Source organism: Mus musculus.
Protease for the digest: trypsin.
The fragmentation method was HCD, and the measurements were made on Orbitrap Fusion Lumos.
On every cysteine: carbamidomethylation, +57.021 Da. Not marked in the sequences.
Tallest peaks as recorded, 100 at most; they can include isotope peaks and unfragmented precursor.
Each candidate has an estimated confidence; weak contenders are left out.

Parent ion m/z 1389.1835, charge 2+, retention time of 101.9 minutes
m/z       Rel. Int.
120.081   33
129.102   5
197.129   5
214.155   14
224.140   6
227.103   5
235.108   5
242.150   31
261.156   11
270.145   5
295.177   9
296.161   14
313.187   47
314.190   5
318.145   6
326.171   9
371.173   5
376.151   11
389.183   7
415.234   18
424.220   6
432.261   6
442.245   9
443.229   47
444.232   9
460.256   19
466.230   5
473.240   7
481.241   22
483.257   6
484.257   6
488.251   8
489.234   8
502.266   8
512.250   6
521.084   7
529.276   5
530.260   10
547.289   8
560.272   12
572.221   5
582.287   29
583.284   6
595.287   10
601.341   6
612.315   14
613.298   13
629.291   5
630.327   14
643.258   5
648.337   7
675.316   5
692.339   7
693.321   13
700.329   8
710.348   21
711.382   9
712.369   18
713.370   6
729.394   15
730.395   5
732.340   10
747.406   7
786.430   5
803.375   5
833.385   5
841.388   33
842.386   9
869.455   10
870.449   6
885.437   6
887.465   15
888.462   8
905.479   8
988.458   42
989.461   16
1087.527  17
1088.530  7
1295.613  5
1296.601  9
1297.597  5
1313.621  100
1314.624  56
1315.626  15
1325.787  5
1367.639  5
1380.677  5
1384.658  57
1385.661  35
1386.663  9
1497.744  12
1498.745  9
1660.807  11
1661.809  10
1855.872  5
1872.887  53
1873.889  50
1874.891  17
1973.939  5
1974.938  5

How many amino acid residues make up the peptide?
It has 25 residues.

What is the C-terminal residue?
Lysine (K).

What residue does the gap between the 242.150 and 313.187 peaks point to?
The distance between the peaks is 71.037, which fits the residue mass of alanine (A), 71.037.

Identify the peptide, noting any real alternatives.
QLAFSTVGTPDYIAPEVFMQTGYNK
Estimated probability: 99%

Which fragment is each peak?
261.156: y2+ +NK
424.220: y3+ +Y
481.241: y4+ +G
582.287: y5+ +T
710.348: y6+ +Q
841.388: y7+ +M
988.458: y8+ +F
1087.527: y9+ +V
1313.621: y11+ +PE
1384.658: y12+ +A
1497.744: y13+ +I
1660.807: y14+ +Y
1872.887: y16+ +PD
1973.939: y17+ +T
242.150: b2+ +QL
313.187: b3+ +A
460.256: b4+ +F
547.289: b5+ +S
648.337: b6+ +T
747.406: b7+ +V
905.479: b9+ +GT
129.102: y1-H2O+
692.339: y6-H2O+
693.321: y6-NH3+
1295.613: y11-H2O+
1296.601: y11-NH3+
1367.639: y12-NH3+
1855.872: y16-NH3+
224.140: b2-H2O+
295.177: b3-H2O+
296.161: b3-NH3+
442.245: b4-H2O+
443.229: b4-NH3+
529.276: b5-H2O+
530.260: b5-NH3+
630.327: b6-H2O+
729.394: b7-H2O+
887.465: b9-H2O+
214.155: a2+
432.261: a4+
227.103: PE internal
235.108: FS internal
326.171: PEV internal
376.151: PDY internal
473.240: PEVF internal
489.234: PDYI internal
560.272: PDYIA internal
732.340: PEVFMQ internal
120.081: Imm-F
314.190: b3+ isotope
444.232: b4-NH3+ isotope
730.395: b7-H2O+ isotope
842.386: y7+ isotope
888.462: b9-H2O+ isotope
989.461: y8+ isotope
1088.530: y9+ isotope
1297.597: y11-NH3+ isotope
1314.624: y11+ isotope
1315.626: y11+ 2nd isotope
1385.661: y12+ isotope
1386.663: y12+ 2nd isotope
1498.745: y13+ isotope
1661.809: y14+ isotope
1873.889: y16+ isotope
1874.891: y16+ 2nd isotope
1974.938: y17+ isotope

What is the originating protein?
Serine/threonine-protein kinase 38 (Stk38, Q91VJ4), residues 277 to 301.